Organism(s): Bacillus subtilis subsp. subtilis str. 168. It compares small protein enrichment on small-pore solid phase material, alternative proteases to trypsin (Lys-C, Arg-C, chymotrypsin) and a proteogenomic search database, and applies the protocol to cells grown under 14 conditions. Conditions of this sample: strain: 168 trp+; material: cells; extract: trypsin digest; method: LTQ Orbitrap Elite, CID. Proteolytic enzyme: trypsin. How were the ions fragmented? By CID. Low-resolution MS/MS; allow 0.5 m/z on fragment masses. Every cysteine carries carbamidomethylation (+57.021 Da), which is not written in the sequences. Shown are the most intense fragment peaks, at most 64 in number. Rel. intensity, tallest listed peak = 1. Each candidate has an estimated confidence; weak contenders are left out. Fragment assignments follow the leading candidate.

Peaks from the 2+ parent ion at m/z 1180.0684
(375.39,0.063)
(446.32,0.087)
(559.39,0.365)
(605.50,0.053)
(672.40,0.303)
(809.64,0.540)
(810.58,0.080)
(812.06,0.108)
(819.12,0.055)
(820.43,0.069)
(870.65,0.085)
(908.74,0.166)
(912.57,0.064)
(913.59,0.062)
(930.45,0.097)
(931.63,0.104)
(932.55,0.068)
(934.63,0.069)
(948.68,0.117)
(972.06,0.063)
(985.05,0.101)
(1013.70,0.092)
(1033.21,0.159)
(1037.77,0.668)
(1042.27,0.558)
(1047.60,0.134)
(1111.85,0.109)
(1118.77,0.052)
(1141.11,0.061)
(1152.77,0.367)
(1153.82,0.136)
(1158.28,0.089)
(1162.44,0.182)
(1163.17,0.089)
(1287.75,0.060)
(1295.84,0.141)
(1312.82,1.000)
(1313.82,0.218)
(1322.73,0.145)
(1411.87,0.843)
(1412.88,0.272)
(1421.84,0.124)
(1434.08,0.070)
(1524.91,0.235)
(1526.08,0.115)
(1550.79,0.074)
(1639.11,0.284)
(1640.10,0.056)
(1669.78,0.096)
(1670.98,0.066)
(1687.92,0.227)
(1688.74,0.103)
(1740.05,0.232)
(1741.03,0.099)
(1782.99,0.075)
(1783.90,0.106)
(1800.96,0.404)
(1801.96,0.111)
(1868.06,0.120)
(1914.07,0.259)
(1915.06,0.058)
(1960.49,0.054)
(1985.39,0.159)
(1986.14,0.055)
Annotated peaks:
y11: 1312.82
y12: 1411.87
y9: 1037.77
y19++: 1042.27
y7: 809.64
b16: 1800.96
y10: 1152.77
y5: 559.39
y6: 672.40
y14: 1639.11
y12 M+1: 1412.88
b17: 1914.07
y13: 1524.91
y15: 1740.05
b15: 1687.92
y11 M+1: 1313.82
y8: 908.74
y19-H2O++: 1033.21
b12: 1322.73
y11-NH3: 1295.84
y10 M+1: 1153.82
b10: 1047.60
y16: 1868.06
b9: 948.68
y13 M+1: 1526.08
b16 M+1: 1801.96
b16-NH3: 1783.90
b9-NH3: 931.63
b15 M+1: 1688.74
y17++: 985.05
y15 M+1: 1741.03
b9-H2O: 930.45
y18++: 1013.70
y4: 446.32
y15++: 870.65
y7 M+1: 810.58
b16-H2O: 1782.99
b14: 1550.79
y16++: 934.63
b9-NH3 M+1: 932.55
y3: 375.39
b17 M+1: 1915.06
y14 M+1: 1640.10
Hits:
#1 FEGGTQTNIVCDEVHILAEAR	0.99
PTMs: only the fixed ones; Elemental formula: C100H159N29O35S; Share of listed intensity explained: 85%; Bonds covered: 17 of 20; Protein: Uncharacterized protein YqjE (yqjE, P54542); Residues: 229-249